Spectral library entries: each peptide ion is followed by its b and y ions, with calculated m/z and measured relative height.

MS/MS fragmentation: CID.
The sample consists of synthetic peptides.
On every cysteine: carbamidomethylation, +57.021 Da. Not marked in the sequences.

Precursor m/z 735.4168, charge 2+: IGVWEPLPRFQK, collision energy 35
(270.181 1) (b3)
(275.171 1) (y2)
(422.240 1) (y3)
(443.269 6) (y7++)
(456.261 5) (b4)
(507.790 1) (y8++)
(578.341 2) (y4)
(585.303 14) (b5)
(598.335 1) (b10++)
(600.830 18) (y9++)
(650.364 8) (y10++)
(662.364 3) (b11++)
(675.394 23) (y5)
(678.875 5) (y11++)
(682.356 2) (b6)
(788.478 3) (y6)
(795.440 7) (b7)
(885.531 100) (y7)
(892.493 1) (b8)
(1014.573 19) (y8)
(1048.594 1) (b9)
(1195.662 2) (b10)
(1200.652 5) (y9)
(1299.721 1) (y10)
(1323.721 3) (b11)
(1356.742 1) (y11)

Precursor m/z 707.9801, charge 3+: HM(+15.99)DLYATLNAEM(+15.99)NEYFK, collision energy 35
(229.126 4) (y3++)
(257.110 4) (b4++)
(285.102 4) (b2)
(294.181 14) (y2)
(338.642 2) (b5++)
(374.160 4) (b6++)
(424.186 19) (y6++)
(424.684 19) (b7++)
(457.245 40) (y3)
(481.226 25) (b8++)
(488.708 16) (y7++)
(513.213 5) (b4)
(524.226 18) (y8++)
(538.247 14) (b9++)
(573.766 89) (b10++)
(581.248 38) (y9++)
(586.287 18) (y4)
(637.790 14) (y10++)
(638.287 25) (b11++)
(676.276 100) (b5)
(688.314 23) (y11++)
(700.330 36) (y5)
(723.832 3) (y12++)
(747.313 26) (b6)
(768.827 8) (b13++)
(805.364 8) (y13++)
(833.348 30) (b14++)
(847.365 86) (y6)
(848.361 46) (b7)
(861.906 6) (y14++)
(914.879 26) (b15++)
(919.419 3) (y15++)
(961.445 29) (b8)
(976.408 57) (y7)
(988.414 58) (b16++)
(992.937 2) (y16++)
(1047.445 28) (y8)
(1075.488 8) (b9)
(1146.525 11) (b10)
(1161.488 34) (y9)
(1274.572 3) (y10)
(1275.567 3) (b11)

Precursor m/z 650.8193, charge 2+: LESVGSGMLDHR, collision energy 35
(243.134 15) (b2)
(312.178 49) (y2)
(330.166 9) (b3)
(364.679 2) (y6++)
(408.195 3) (y7++)
(427.205 12) (y3)
(429.234 2) (b4)
(436.706 13) (y8++)
(486.240 19) (y9++)
(486.256 19) (b5)
(529.756 100) (y10++)
(540.289 18) (y4)
(563.763 7) (b11++)
(573.288 8) (b6)
(594.277 20) (y11++)
(630.309 4) (b7)
(671.329 9) (y5)
(728.351 30) (y6)
(761.350 7) (b8)
(815.383 27) (y7)
(872.404 92) (y8)
(874.434 2) (b9)
(971.473 18) (y9)
(989.461 15) (b10)
(1058.505 31) (y10)
(1126.520 8) (b11)
(1187.547 1) (y11)

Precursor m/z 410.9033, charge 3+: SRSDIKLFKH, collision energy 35
(156.077 19) (y1)
(166.090 1) (b3++)
(216.124 1) (y3++)
(223.603 1) (b4++)
(244.140 1) (b2)
(272.666 3) (y4++)
(280.145 1) (b5++)
(284.172 1) (y2)
(331.172 1) (b3)
(336.713 4) (y5++)
(344.193 1) (b6++)
(393.255 100) (y6++)
(400.735 2) (b7++)
(431.240 2) (y3)
(446.199 59) (b4)
(450.769 1) (y7++)
(474.269 3) (b8++)
(494.285 1) (y8++)
(538.317 58) (b9++)
(544.324 9) (y4)
(559.283 6) (b5)
(672.419 1) (y5)
(687.378 2) (b6)
(800.462 1) (b7)
(947.531 2) (b8)

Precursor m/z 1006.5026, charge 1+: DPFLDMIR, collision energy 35
(288.203 1) (y2)
(360.155 1) (b3)
(419.243 3) (y3)
(473.239 1) (b4)
(534.270 1) (y4)
(588.266 1) (b5)
(647.354 1) (y5)
(719.307 1) (b6)
(794.423 2) (y6)
(832.391 1) (b7)
(891.476 100) (y7)

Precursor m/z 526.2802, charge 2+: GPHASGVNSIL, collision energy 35
(155.081 1) (b2)
(245.186 4) (y2)
(292.140 1) (b3)
(332.218 1) (y3)
(360.675 1) (b8++)
(363.178 2) (b4)
(404.191 6) (b9++)
(446.261 2) (y4)
(449.243 1) (y9++)
(450.210 1) (b5)
(460.733 100) (b10++)
(497.769 1) (y10++)
(507.231 2) (b6)
(545.329 1) (y5)
(602.351 1) (y6)
(606.299 5) (b7)
(689.383 1) (y7)
(720.342 4) (b8)
(760.420 1) (y8)
(807.374 11) (b9)
(920.458 5) (b10)

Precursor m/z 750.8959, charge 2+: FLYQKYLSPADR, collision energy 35
(261.160 8) (b2)
(290.146 1) (y2)
(329.680 1) (y6++)
(361.183 1) (y3)
(411.211 1) (y7++)
(422.224 1) (b6++)
(424.223 7) (b3)
(458.236 29) (y4)
(475.259 5) (y8++)
(478.766 1) (b7++)
(522.282 1) (b8++)
(539.288 2) (y9++)
(545.268 50) (y5)
(552.282 10) (b4)
(620.820 41) (y10++)
(658.352 46) (y6)
(677.362 6) (y11++)
(680.377 10) (b5)
(821.415 100) (y7)
(843.440 20) (b6)
(949.510 45) (y8)
(956.524 25) (b7)
(1043.556 14) (b8)
(1077.569 16) (y9)
(1140.609 1) (b9)
(1211.646 1) (b10)
(1240.632 8) (y10)
(1326.673 10) (b11)
(1353.716 1) (y11)

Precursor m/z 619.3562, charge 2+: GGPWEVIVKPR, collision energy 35
(175.119 1) (y1)
(212.103 3) (b3)
(272.172 28) (y2)
(356.247 1) (y6++)
(398.182 6) (b4)
(400.267 54) (y3)
(420.769 2) (y7++)
(499.335 70) (y4)
(527.225 21) (b5)
(532.300 1) (b10++)
(562.335 100) (y9++)
(590.846 10) (y10++)
(612.419 80) (y5)
(626.293 9) (b6)
(711.488 96) (y6)
(739.377 27) (b7)
(838.446 29) (b8)
(840.530 53) (y7)
(966.541 1) (b9)
(1026.609 11) (y8)
(1063.594 2) (b10)
(1123.662 1) (y9)

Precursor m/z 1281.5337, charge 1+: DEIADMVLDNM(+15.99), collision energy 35
(395.123 1) (y3)
(429.198 2) (b4)
(508.207 28) (y4)
(544.225 6) (b5)
(607.276 17) (y5)
(675.265 18) (b6)
(738.316 13) (y6)
(774.334 100) (b7)
(853.343 12) (y7)
(887.418 83) (b8)
(924.380 18) (y8)
(1002.445 35) (b9)
(1037.464 10) (y9)
(1116.488 51) (b10)
(1166.507 1) (y10)

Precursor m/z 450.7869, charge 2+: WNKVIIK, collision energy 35
(147.113 30) (y1)
(260.197 34) (y2)
(301.130 29) (b2)
(321.192 1) (b5++)
(357.747 5) (y6++)
(373.281 22) (y3)
(377.734 1) (b6++)
(429.224 11) (b3)
(472.349 56) (y4)
(528.293 14) (b4)
(600.444 100) (y5)
(641.377 35) (b5)
(714.487 63) (y6)
(754.461 71) (b6)

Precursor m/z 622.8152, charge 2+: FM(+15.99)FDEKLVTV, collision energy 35
(219.134 37) (y2)
(280.194 1) (y5++)
(295.111 15) (b2)
(318.202 2) (y3)
(344.716 1) (y6++)
(402.229 1) (y7++)
(431.286 1) (y4)
(442.180 22) (b3)
(464.218 2) (b7++)
(513.752 13) (b8++)
(549.281 2) (y9++)
(557.206 8) (b4)
(559.381 5) (y5)
(564.276 54) (b9++)
(686.249 19) (b5)
(688.424 7) (y6)
(803.451 10) (y7)
(814.344 4) (b6)
(927.428 13) (b7)
(950.519 51) (y8)
(1026.496 100) (b8)
(1097.555 1) (y9)
(1127.544 6) (b9)

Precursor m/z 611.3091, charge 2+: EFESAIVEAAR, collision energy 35
(175.119 2) (y1)
(246.156 9) (y2)
(273.156 1) (y5++)
(277.118 11) (b2)
(317.193 18) (y3)
(365.216 2) (y7++)
(406.161 5) (b3)
(408.732 1) (y8++)
(446.236 74) (y4)
(473.254 7) (y9++)
(493.193 2) (b4)
(545.304 100) (y5)
(564.230 17) (b5)
(658.388 67) (y6)
(677.314 16) (b6)
(729.425 15) (y7)
(776.383 10) (b7)
(816.457 22) (y8)
(905.425 7) (b8)
(945.500 33) (y9)
(976.462 7) (b9)
(1047.499 5) (b10)
(1092.568 2) (y10)